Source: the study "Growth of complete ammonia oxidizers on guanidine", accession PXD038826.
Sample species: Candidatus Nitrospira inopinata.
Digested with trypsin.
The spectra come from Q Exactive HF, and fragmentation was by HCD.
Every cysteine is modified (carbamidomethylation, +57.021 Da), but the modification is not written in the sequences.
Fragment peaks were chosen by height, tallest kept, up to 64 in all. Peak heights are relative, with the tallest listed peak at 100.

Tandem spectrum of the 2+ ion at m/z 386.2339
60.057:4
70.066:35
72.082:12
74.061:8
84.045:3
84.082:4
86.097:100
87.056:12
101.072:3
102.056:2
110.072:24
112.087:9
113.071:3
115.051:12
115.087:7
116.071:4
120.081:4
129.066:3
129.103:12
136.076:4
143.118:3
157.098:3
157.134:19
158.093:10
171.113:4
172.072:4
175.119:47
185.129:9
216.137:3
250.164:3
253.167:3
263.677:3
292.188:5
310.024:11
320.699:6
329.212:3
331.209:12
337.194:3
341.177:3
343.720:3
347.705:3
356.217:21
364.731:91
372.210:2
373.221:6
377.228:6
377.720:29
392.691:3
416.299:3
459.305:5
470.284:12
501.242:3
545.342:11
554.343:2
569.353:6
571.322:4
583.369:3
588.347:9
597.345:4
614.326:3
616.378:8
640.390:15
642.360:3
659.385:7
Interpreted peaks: no ion series assigned
Sequence: unknown